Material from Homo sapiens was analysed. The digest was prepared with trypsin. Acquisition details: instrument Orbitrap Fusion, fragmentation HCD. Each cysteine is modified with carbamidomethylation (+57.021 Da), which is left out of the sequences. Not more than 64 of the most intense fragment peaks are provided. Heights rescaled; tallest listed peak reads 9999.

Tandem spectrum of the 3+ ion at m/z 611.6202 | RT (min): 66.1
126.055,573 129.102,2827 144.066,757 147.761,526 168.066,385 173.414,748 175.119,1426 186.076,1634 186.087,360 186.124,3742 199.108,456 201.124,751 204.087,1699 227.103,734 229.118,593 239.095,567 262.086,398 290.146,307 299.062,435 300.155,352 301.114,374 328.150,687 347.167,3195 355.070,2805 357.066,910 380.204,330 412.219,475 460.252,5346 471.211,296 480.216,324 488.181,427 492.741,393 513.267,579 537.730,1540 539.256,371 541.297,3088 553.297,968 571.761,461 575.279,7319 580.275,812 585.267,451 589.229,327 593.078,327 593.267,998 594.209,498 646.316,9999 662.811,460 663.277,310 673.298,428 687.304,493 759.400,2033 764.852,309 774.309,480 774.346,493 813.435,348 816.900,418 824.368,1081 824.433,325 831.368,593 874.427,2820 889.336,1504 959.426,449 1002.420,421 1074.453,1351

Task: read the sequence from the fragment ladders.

Precursor m/z 611.6202 at 3+ works out to 1831.839 Da neutral mass.

The y ladder begins at 19.018 (water plus a proton) and is read from the C-terminus:
y1 175.119: +156.101 = R
y2 290.146: +115.027 = D
y3 347.167: +57.021 = G
y4 460.252: +113.085 = L/I
y5 575.279: +115.027 = D
y6 646.316: +71.037 = A
y7 759.400: +113.084 = L/I
y8 874.427: +115.027 = D
From the last y ion to the whole peptide (MH+): 958.42 = a gap of unknown composition

b-ion series, N-terminus onward, starting at 1.007 (a proton):
b2 186.124: +185.117 = tentatively G + K, order unknown
b4 412.219: +226.095 = tentatively E + P, order unknown
b5 513.267: +101.048 = T
b6 673.298: +160.031 = C(+57.02)
b7 774.346: +101.048 = T
b8 831.368: +57.022 = G
b9 959.426: +128.058 = Q
b10 1074.453: +115.027 = D

These singly charged ions give only part of the sequence: <gap 185.117><gap 226.095>TCTGQDLADLGDR. Any L could be I.

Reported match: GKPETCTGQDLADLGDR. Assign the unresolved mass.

Gap 185.117 -> GK (185.116)
Gap 226.095 -> PE (226.095)
The peptide's calculated mass is 1831.837 Da.

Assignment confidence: very strong
Identified fragments: 175.119 = y1, 290.146 = y2, 347.167 = y3, 460.252 = y4, 575.279 = y5, 646.316 = y6, 759.400 = y7, 380.204 = y7²⁺, 874.427 = y8, 824.368 = y15²⁺, 186.124 = b2, 412.219 = b4, 513.267 = b5, 673.298 = b6, 774.346 = b7, 831.368 = b8, 959.426 = b9, 480.216 = b9²⁺, 1074.453 = b10, 537.730 = b10²⁺, 687.304 = b13²⁺, 492.741 = y9-H2O²⁺, 328.150 = b6-H2O²⁺, 471.211 = b9-H2O²⁺, 585.267 = b11-H2O²⁺, 186.087 = internal-GQ, 199.108 = internal-PE-CO, 201.124 = internal-DL-CO, 227.103 = internal-PE, 229.118 = internal-DL, 262.086 = internal-TC, 300.155 = internal-DLA, 301.114 = internal-GQD, 488.181 = internal-PETC, 589.229 = internal-PETCT